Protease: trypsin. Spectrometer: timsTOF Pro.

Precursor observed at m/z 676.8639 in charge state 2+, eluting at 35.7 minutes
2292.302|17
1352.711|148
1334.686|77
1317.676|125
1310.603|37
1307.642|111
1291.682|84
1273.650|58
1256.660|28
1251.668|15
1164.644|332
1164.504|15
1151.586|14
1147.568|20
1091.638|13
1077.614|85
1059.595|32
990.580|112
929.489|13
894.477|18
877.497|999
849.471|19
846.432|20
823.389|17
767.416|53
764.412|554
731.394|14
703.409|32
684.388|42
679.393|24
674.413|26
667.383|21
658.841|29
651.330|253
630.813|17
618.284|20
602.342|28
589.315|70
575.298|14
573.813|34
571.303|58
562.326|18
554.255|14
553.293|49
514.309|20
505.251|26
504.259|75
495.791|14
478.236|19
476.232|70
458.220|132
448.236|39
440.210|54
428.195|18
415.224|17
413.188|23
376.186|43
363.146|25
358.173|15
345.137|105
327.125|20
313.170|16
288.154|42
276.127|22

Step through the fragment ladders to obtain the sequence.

Precursor at m/z 676.8639 and 2+, hence neutral mass 1351.713 Da.

From the C-terminus, the y series, with water plus one proton (19.018) as its origin:
y? 504.259: +485.241 = a stretch that the mass alone does not identify
y? 651.330: +147.071 = F
y? 764.412: +113.082 = L/I
y? 877.497: +113.085 = L/I
y? 990.580: +113.083 = L/I
y? 1077.614: +87.034 = S
y? 1164.644: +87.030 = S
y? 1251.668: +87.024 = S
Gap from the last y ion to MH+: 101.05 = T

b ladder (N-terminus first), start = proton (1.007):
b? 363.146: +362.139 = a stretch that the mass alone does not identify
b? 476.232: +113.086 = L/I
b? 589.315: +113.083 = L/I
b? 849.471: +260.156 = a gap consistent with F + L/I
Last b -> MH+ - H2O (whole peptide): 485.24 = a stretch that the mass alone does not identify

The steps fix TSSSLLLF{485.241}, where a mass stands for residues that they leave open. Read L as L or I.

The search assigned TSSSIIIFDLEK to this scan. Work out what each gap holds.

485.241: DLEK, 485.249 by calculation
Calculated mass 1351.723 Da; observed 1351.713 Da.

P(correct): 99%
Assigned peaks: 288.154 [SSI internal], 345.137 [b_4-H2O], 363.146 [b_4], 376.186 [IFD internal], 448.236 [a_5], 458.220 [b_5-H2O], 476.232 [b_5], 495.791 [y_8^2], 504.259 [y_4], 571.303 [b_6-H2O], 573.813 [y_10-H2O^2], 589.315 [b_6], 651.330 [y_5], 684.388 [b_7-H2O], 764.412 [y_6], 849.471 [b_8], 877.497 [y_7], 990.580 [y_8], 1059.595 [y_9-H2O], 1077.614 [y_9], 1164.644 [y_10], 1251.668 [y_11]